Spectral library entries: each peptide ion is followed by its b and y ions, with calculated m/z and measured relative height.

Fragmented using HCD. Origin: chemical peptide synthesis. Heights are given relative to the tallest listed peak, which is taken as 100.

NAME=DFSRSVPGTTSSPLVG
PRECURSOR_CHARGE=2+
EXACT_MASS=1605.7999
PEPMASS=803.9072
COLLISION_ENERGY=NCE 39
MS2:
(175.108,17%) y2
(263.103,26%) b2
(288.192,4%) y3
(350.135,2%) b3
(385.245,17%) y4
(423.709,2%) b8^2+
(474.233,9%) b9^2+
(506.236,18%) b4
(593.268,34%) b5
(692.336,100%) b6
(789.389,3%) b7
(846.410,14%) b8
(915.478,3%) y10
(947.458,18%) b9
(1048.506,8%) b10
(1135.538,7%) b11
(1222.570,23%) b12

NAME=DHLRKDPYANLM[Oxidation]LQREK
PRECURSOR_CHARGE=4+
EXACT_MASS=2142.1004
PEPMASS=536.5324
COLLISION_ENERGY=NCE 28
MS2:
(147.113,7%) y1
(253.093,13%) b2
(325.690,15%) b5^2+
(337.203,2%) y5^2+
(366.177,2%) b3
(383.204,100%) b6^2+
(410.721,4%) y6^2+
(432.257,2%) y3
(441.898,2%) b11^3+
(460.243,10%) y11^3+
(467.263,4%) y7^2+
(490.910,2%) b12^3+
(498.585,3%) y12^3+
(524.284,5%) y8^2+
(548.780,3%) b9^2+
(559.803,6%) y9^2+
(560.315,14%) y4
(593.317,4%) y14^3+
(605.802,12%) b10^2+
(623.325,4%) b15^3+
(631.012,22%) y15^3+
(641.335,5%) y10^2+
(662.344,11%) b11^2+
(666.339,5%) b16^3+
(673.399,12%) y5
(689.861,88%) y11^2+
(735.862,3%) b12^2+
(765.400,3%) b6
(820.435,3%) y6

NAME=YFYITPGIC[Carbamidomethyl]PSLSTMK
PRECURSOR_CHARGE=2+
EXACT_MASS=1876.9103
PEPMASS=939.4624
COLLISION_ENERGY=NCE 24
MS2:
(147.113,1%) y1
(278.153,1%) y2
(311.139,30%) b2
(379.201,3%) y3
(466.233,2%) y4
(474.202,35%) b3
(587.286,9%) b4
(595.799,15%) y11^2+
(646.323,11%) y12^2+
(688.334,16%) b5
(763.402,8%) y7
(784.397,2%) y14^2+
(785.387,1%) b6
(923.432,10%) y8
(955.492,2%) b8
(1036.517,1%) y9
(1093.538,5%) y10
(1115.523,1%) b9
(1190.591,100%) y11
(1291.638,34%) y12
(1404.723,8%) y13
(1567.786,3%) y14

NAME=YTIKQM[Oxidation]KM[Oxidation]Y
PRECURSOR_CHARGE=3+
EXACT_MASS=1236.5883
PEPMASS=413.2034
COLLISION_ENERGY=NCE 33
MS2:
(182.081,55%) y1
(265.118,100%) b2
(329.117,55%) y2
(366.656,2%) y5^2+
(378.202,1%) b3
(391.199,6%) b6^2+
(430.704,79%) y6^2+
(455.247,57%) b7^2+
(457.212,29%) y3
(487.246,43%) y7^2+
(528.764,4%) b8^2+
(537.770,28%) y8^2+
(604.247,9%) y4
(634.356,3%) b5
(732.305,7%) y5
(781.391,2%) b6
(860.400,33%) y6
(909.486,2%) b7

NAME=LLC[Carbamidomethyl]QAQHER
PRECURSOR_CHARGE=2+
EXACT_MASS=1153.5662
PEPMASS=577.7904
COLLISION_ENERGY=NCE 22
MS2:
(175.119,8%) y1
(227.175,17%) b2
(304.162,10%) y2
(387.206,14%) b3
(441.220,15%) y3
(464.706,100%) y7^2+
(515.265,3%) b4
(521.248,32%) y8^2+
(569.279,57%) y4
(586.302,6%) b5
(640.316,18%) y5
(714.360,7%) b6
(768.375,19%) y6
(851.419,7%) b7
(928.405,39%) y7
(980.462,9%) b8